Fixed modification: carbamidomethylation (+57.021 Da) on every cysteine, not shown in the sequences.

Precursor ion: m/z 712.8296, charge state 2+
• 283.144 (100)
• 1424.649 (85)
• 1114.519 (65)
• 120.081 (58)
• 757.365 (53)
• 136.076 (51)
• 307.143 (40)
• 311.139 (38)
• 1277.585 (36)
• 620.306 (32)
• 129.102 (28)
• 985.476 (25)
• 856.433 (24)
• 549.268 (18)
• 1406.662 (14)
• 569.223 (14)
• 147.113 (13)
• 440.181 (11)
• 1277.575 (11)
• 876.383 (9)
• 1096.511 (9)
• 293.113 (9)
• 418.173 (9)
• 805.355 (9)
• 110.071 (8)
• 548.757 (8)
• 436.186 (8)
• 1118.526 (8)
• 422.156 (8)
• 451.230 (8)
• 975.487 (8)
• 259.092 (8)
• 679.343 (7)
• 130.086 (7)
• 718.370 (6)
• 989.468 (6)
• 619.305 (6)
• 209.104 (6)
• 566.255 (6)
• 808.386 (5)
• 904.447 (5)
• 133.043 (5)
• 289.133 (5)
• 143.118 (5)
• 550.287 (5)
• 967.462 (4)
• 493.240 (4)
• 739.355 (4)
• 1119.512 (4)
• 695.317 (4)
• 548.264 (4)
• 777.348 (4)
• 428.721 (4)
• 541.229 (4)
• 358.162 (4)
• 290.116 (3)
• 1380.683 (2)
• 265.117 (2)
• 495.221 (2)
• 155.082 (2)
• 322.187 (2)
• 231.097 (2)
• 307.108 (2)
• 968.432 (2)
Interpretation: FYEEVHALECK (99%)
Modified residues: only the fixed ones
Calculated mass: 1423.6442 Da
Mass error: +0.3 ppm
Explained intensity: 89%
From protein: Nucleosome assembly protein 1-like 1 (NEMVEDRAFT_v1g236778, A7RZK7)
Protein positions: 84-94
Precursor neutral mass: 1423.645 Da
Assignments: 110.07 = Imm-H, 120.08 = Imm-F, 129.10 = y1-18, 130.09 = y1-17, 133.04 = Imm-C(cam), 136.08 = Imm-Y, 147.11 = y1, 209.10 = internal HA, 231.10 = internal EE-28, 259.09 = internal EE, 265.12 = internal YE-28, 283.14 = a2, 289.13 = y2-18, 290.12 = y2-17, 293.11 = internal YE, 307.14 = y2, 311.14 = b2, 322.19 = internal HAL, 358.16 = internal EEV, 418.17 = y3-18, 422.16 = internal YEE, 428.72 = y7^2, 436.19 = y3, 440.18 = b3, 451.23 = internal HALE, 493.24 = y8^2, 495.22 = internal EEVH, 541.23 = a4, 548.76 = y9-18^2, 549.27 = y4, 569.22 = b4, 620.31 = y5, 739.36 = y6-18, 757.37 = y6, 805.36 = b6, 856.43 = y7, 876.38 = b7, 967.46 = y8-18, 985.48 = y8, 989.47 = b8, 1096.51 = y9-18, 1114.52 = y9, 1118.53 = b9, 1277.59 = y10, 1424.65 = p

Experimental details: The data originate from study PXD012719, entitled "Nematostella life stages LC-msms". Taxon: Nematostella vectensis. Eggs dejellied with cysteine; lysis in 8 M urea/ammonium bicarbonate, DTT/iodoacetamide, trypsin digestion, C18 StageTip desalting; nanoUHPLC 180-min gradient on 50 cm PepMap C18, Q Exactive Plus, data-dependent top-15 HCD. Enzyme: trypsin. Peaks come from MaxQuant's processed lists, in which most multiply charged fragments are given as 1+.